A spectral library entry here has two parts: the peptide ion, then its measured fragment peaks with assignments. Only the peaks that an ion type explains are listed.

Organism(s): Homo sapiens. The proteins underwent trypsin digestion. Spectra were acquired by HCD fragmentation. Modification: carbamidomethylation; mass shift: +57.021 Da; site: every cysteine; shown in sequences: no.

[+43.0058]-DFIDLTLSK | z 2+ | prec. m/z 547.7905
<p m="120.081" h="8311"/> (immonium F)
<p m="129.102" h="1605"/> (y1-H2O)
<p m="130.086" h="612"/> (y1-NH3)
<p m="131.045" h="1650"/> (a1)
<p m="147.113" h="1678"/> (y1)
<p m="159.040" h="1153"/> (b1)
<p m="187.144" h="785"/> (internal LT-CO)
<p m="197.128" h="391"/> (internal LT-H2O)
<p m="201.124" h="1472"/> (internal LS)
<p m="215.139" h="878"/> (internal LT)
<p m="216.134" h="903"/> (y2-H2O)
<p m="217.118" h="138"/> (y2-NH3)
<p m="229.118" h="2306"/> (internal ID)
<p m="233.165" h="2159"/> (internal FI-CO)
<p m="234.145" h="4871"/> (y2)
<p m="261.160" h="337"/> (internal FI)
<p m="278.113" h="441"/> (a2)
<p m="284.160" h="558"/> (internal TLS-H2O)
<p m="288.098" h="184"/> (b2-H2O)
<p m="302.171" h="741"/> (internal TLS)
<p m="306.109" h="3459"/> (b2)
<p m="312.155" h="2888"/> (internal DLT-H2O)
<p m="329.219" h="407"/> (y3-H2O)
<p m="330.166" h="3335"/> (internal DLT)
<p m="330.182" h="277"/> (y6-NH3^2+)
<p m="342.203" h="619"/> (internal IDL)
<p m="347.229" h="3152"/> (y3)
<p m="376.187" h="1450"/> (internal FID)
<p m="401.181" h="168"/> (b3-H2O)
<p m="415.255" h="435"/> (internal LTLS)
<p m="419.191" h="509"/> (b3)
<p m="430.265" h="740"/> (y4-H2O)
<p m="443.250" h="1777"/> (internal IDLT)
<p m="448.276" h="3899"/> (y4)
<p m="534.219" h="368"/> (b4)
<p m="543.350" h="453"/> (y5-H2O)
<p m="561.361" h="2861"/> (y5)
<p m="658.377" h="1494"/> (y6-H2O)
<p m="676.388" h="10000"/> (y6)
<p m="730.342" h="380"/> (b6-H2O)
<p m="771.458" h="516"/> (y7-H2O)
<p m="789.471" h="4214"/> (y7)
<p m="843.422" h="282"/> (b7-H2O)
<p m="918.533" h="184"/> (y8-H2O)
<p m="936.540" h="845"/> (y8)
Assignment confidence: very high, 99%

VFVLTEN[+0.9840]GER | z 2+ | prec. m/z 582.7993
<p m="120.081" h="3284"/> (immonium F)
<p m="158.093" h="463"/> (y1-NH3)
<p m="175.119" h="2751"/> (y1)
<p m="185.165" h="2791"/> (internal VL-CO)
<p m="187.144" h="703"/> (internal LT-CO)
<p m="197.129" h="304"/> (internal LT-H2O)
<p m="213.160" h="1293"/> (internal VL)
<p m="215.139" h="708"/> (internal LT)
<p m="219.149" h="9268"/> (a2)
<p m="247.144" h="10000"/> (b2)
<p m="314.208" h="320"/> (internal VLT)
<p m="344.156" h="250"/> (y3-NH3)
<p m="346.212" h="1610"/> (b3)
<p m="361.183" h="6138"/> (y3)
<p m="401.190" h="282"/> (y7-H2O^2+)
<p m="450.727" h="267"/> (y8-H2O^2+)
<p m="458.199" h="386"/> (y4-H2O)
<p m="459.181" h="440"/> (y4-NH3)
<p m="476.210" h="3079"/> (y4)
<p m="587.240" h="342"/> (y5-H2O)
<p m="605.252" h="2135"/> (y5)
<p m="688.291" h="436"/> (y6-H2O)
<p m="689.274" h="331"/> (y6-NH3)
<p m="706.300" h="6963"/> (y6)
<p m="801.370" h="534"/> (y7-H2O)
<p m="819.384" h="8760"/> (y7)
<p m="900.445" h="399"/> (y8-H2O)
<p m="918.452" h="6802"/> (y8)
<p m="1065.520" h="1532"/> (y9)
Assignment confidence: very high, 99%

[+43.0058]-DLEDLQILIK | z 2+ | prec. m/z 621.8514
<p m="129.102" h="2070"/> (y1-H2O)
<p m="130.086" h="2666"/> (y1-NH3)
<p m="131.045" h="1571"/> (a1)
<p m="147.113" h="7183"/> (y1)
<p m="159.040" h="2102"/> (b1)
<p m="199.180" h="1555"/> (internal IL-CO)
<p m="201.123" h="10000"/> (internal DL-CO)
<p m="214.155" h="843"/> (internal LQ-CO)
<p m="215.139" h="1995"/> (internal LE-CO)
<p m="225.123" h="342"/> (internal LE-H2O)
<p m="227.067" h="644"/> (internal ED-H2O)
<p m="227.175" h="1737"/> (internal IL)
<p m="229.118" h="3730"/> (internal DL)
<p m="242.150" h="3728"/> (internal LQ)
<p m="242.186" h="592"/> (y2-H2O)
<p m="243.134" h="2720"/> (internal LE)
<p m="244.128" h="905"/> (a2)
<p m="245.076" h="1403"/> (internal ED)
<p m="254.114" h="392"/> (b2-H2O)
<p m="260.197" h="4580"/> (y2)
<p m="272.124" h="5425"/> (b2)
<p m="340.150" h="1876"/> (internal LED-H2O)
<p m="340.259" h="451"/> (internal ILI)
<p m="355.233" h="3425"/> (internal LQI)
<p m="357.176" h="7197"/> (internal DLQ)
<p m="358.160" h="6567"/> (internal LED)
<p m="373.280" h="6299"/> (y3)
<p m="383.155" h="927"/> (b3-H2O)
<p m="401.166" h="1877"/> (b3)
<p m="468.317" h="1534"/> (internal LQIL)
<p m="470.260" h="6553"/> (internal DLQI)
<p m="471.243" h="999"/> (internal LEDL)
<p m="486.219" h="3889"/> (internal EDLQ)
<p m="486.364" h="4229"/> (y4)
<p m="498.182" h="847"/> (b4-H2O)
<p m="516.193" h="3848"/> (b4)
<p m="597.396" h="1260"/> (y5-NH3)
<p m="601.284" h="385"/> (a5)
<p m="614.423" h="2905"/> (y5)
<p m="629.276" h="2148"/> (b5)
<p m="727.507" h="3469"/> (y6)
<p m="757.335" h="518"/> (b6)
<p m="842.533" h="7554"/> (y7)
<p m="853.390" h="335"/> (b7-NH3)
<p m="870.419" h="1653"/> (b7)
<p m="953.564" h="1450"/> (y8-H2O)
<p m="971.576" h="5415"/> (y8)
<p m="983.504" h="904"/> (b8)
<p m="1084.665" h="513"/> (y9)
<p m="1096.590" h="305"/> (b9)
Assignment confidence: very high, 99%

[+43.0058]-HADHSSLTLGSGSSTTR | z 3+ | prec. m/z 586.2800
<p m="145.061" h="155"/> (internal GS)
<p m="153.077" h="186"/> (a1)
<p m="175.119" h="840"/> (y1)
<p m="181.072" h="316"/> (b1)
<p m="187.144" h="846"/> (internal LT-CO)
<p m="215.139" h="170"/> (internal LT)
<p m="330.627" h="842"/> (b6-H2O^2+)
<p m="339.635" h="426"/> (b6^2+)
<p m="367.674" h="199"/> (y8-H2O^2+)
<p m="396.175" h="823"/> (b7^2+)
<p m="437.692" h="3669"/> (b8-H2O^2+)
<p m="446.699" h="1279"/> (b8^2+)
<p m="464.245" h="818"/> (y4)
<p m="504.187" h="281"/> (b4)
<p m="551.278" h="1171"/> (y5)
<p m="608.299" h="2983"/> (y6)
<p m="660.249" h="374"/> (b6-H2O)
<p m="678.254" h="762"/> (b6)
<p m="695.327" h="2766"/> (y7)
<p m="734.340" h="1063"/> (y8-H2O)
<p m="752.351" h="10000"/> (y8)
<p m="791.336" h="378"/> (b7)
<p m="865.432" h="2358"/> (y9)
<p m="874.367" h="2034"/> (b8-H2O)
<p m="892.390" h="803"/> (b8)
<p m="966.478" h="977"/> (y10)
Assignment confidence: very high, 99%

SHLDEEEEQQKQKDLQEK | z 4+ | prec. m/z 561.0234
<p m="101.071" h="2000"/> (immonium Q)
<p m="102.055" h="10000"/> (immonium E)
<p m="110.071" h="1398"/> (immonium H)
<p m="129.102" h="5360"/> (y1-H2O)
<p m="130.086" h="1322"/> (y1-NH3)
<p m="147.112" h="2341"/> (y1)
<p m="197.103" h="1110"/> (a2)
<p m="201.123" h="1123"/> (internal LD-CO)
<p m="217.082" h="496"/> (internal DE-CO)
<p m="225.098" h="8505"/> (b2)
<p m="229.117" h="1674"/> (internal LD)
<p m="241.081" h="1362"/> (internal EE-H2O)
<p m="245.077" h="483"/> (internal DE)
<p m="258.144" h="676"/> (y2-H2O)
<p m="259.090" h="650"/> (internal EE)
<p m="276.155" h="786"/> (y2)
<p m="338.181" h="2314"/> (b3)
<p m="404.212" h="689"/> (y3)
<p m="453.209" h="2588"/> (b4)
<p m="467.918" h="844"/> (y11^3+)
<p m="468.251" h="864"/> (y11^3+ M+1)
<p m="508.787" h="553"/> (y8^2+)
<p m="510.929" h="834"/> (y12^3+)
<p m="517.300" h="1318"/> (y4)
<p m="539.265" h="1440"/> (y17^4+)
<p m="539.513" h="1478"/> (y17^4+ M+1)
<p m="554.258" h="918"/> (a5)
<p m="556.515" h="2698"/> (p-H2O^4+)
<p m="556.767" h="3922"/> (p-NH3^4+)
<p m="557.015" h="3240"/> (p-NH3^4+ M+1)
<p m="563.815" h="537"/> (y9-H2O^2+)
<p m="564.308" h="932"/> (y9-NH3^2+)
<p m="572.818" h="844"/> (y9^2+)
<p m="582.250" h="4152"/> (b5)
<p m="627.849" h="885"/> (y10-H2O^2+)
<p m="628.338" h="2510"/> (y10-NH3^2+)
<p m="632.323" h="1686"/> (y5)
<p m="635.300" h="1494"/> (y15^3+)
<p m="636.849" h="1375"/> (y10^2+)
<p m="672.992" h="2456"/> (y16^3+)
<p m="673.327" h="3468"/> (y16^3+ M+1)
<p m="692.364" h="1612"/> (y11-H2O^2+)
<p m="701.369" h="3083"/> (y11^2+)
<p m="711.292" h="3808"/> (b6)
<p m="756.887" h="998"/> (y12-H2O^2+)
<p m="757.380" h="1495"/> (y12-NH3^2+)
<p m="760.420" h="766"/> (y6)
<p m="765.891" h="2898"/> (y12^2+)
<p m="830.409" h="853"/> (y13^2+)
<p m="840.337" h="2082"/> (b7)
<p m="894.927" h="717"/> (y14^2+)
<p m="952.447" h="821"/> (y15^2+)
<p m="969.378" h="513"/> (b8)
Assignment confidence: very high, 99%